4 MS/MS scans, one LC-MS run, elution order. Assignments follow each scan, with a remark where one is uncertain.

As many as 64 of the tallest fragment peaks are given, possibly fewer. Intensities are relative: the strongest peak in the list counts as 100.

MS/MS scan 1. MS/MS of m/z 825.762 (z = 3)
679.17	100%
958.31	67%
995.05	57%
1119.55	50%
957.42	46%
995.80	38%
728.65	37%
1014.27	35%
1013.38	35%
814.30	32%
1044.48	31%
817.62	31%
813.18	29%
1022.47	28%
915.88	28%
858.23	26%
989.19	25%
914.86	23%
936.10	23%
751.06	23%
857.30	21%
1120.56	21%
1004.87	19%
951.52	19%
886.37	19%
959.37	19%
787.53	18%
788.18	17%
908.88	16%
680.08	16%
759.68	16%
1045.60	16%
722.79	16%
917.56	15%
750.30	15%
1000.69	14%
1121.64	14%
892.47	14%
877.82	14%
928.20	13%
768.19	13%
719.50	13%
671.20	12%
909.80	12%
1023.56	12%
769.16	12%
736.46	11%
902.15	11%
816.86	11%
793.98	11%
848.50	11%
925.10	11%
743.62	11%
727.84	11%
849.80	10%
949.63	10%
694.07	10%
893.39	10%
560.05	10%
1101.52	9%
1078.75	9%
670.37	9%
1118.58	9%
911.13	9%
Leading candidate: N[Deamidated]GFIQSLKDDPSQSANLLAEAKK - 0.85; NGFIQ[Deamidated]SLKDDPSQSANLLAEAKK - 0.05
Positional isomers that this scan does not fully resolve.
Identified fragments (best match): 886.37 y8; 957.42 y9; 1044.48 y10; 679.17 y13++; 736.46 y14++; 793.98 y15++; 958.31 y18++; 1078.75 y20++; 1119.55 b10; 759.68 b14++; 908.88 b17++; 1045.60 y10 isotope; 1120.56 b10 isotope

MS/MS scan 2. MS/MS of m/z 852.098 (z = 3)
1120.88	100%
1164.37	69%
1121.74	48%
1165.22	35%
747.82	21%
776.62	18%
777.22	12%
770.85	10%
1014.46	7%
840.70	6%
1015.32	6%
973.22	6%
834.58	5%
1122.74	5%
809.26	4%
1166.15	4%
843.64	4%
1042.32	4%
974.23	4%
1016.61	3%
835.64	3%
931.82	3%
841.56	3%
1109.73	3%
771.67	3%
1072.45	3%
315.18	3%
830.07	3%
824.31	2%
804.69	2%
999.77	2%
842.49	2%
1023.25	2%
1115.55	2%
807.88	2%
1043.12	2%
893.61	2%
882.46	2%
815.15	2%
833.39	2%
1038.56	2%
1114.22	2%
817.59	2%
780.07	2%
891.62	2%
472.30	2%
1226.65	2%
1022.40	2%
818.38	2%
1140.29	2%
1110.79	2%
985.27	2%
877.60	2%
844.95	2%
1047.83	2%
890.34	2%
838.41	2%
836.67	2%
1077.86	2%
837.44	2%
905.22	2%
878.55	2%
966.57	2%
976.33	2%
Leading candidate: no confident match

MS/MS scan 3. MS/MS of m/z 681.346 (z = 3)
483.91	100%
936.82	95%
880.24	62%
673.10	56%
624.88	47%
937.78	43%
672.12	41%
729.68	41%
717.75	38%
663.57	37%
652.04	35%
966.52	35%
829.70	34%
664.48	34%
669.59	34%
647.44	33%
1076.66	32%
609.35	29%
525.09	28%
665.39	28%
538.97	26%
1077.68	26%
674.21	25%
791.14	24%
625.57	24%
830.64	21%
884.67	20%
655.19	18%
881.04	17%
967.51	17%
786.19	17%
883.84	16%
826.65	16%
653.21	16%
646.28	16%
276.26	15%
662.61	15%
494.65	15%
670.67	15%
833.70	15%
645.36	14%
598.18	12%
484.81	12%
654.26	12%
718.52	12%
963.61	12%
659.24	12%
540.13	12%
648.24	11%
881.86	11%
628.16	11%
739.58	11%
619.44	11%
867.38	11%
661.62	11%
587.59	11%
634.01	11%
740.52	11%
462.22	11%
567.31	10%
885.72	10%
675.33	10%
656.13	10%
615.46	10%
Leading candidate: AVITSLLDQIPEMFADTR, carrying a sodium ion in place of a proton (+21.982 Da) at an undetermined site - 0.90
Identified fragments: 276.26 y2; 462.22 y4; 609.35 y5; 966.52 y8; 483.91 y8++; 673.10 y11++; 729.68 y12++; 786.19 y13++; 829.70 y14++; 880.24 y15++; 936.82 y16++; 963.61 b9; 1076.66 b10; 538.97 b10++; 587.59 b11++; 652.04 b12++; 717.75 b13++; 791.14 b14++; 826.65 b15++; 567.31 b6-H2O; 967.51 y8 isotope; 1077.68 b10 isotope

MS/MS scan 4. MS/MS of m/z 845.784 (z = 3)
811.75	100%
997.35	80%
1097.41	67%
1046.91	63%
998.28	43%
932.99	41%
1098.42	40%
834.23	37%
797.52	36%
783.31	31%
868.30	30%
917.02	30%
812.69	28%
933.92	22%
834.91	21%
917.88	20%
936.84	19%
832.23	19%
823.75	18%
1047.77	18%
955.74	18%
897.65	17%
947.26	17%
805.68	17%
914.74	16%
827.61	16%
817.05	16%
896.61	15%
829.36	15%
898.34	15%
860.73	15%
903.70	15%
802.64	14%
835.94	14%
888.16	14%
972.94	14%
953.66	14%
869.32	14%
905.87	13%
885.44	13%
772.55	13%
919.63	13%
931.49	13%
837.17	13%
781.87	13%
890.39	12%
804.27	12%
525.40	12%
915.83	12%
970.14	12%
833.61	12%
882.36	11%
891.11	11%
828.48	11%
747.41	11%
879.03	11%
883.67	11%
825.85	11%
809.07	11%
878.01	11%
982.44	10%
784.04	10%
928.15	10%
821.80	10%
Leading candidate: unknown

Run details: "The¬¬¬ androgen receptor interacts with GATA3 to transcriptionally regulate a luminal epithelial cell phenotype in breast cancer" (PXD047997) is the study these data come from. In terms of species, the sample is from Homo sapiens. Proteolysis was carried out with trypsin. Recorded with CID fragmentation (instrument: LTQ Orbitrap Velos). Fragment masses are of low resolution, good to about 0.5 m/z.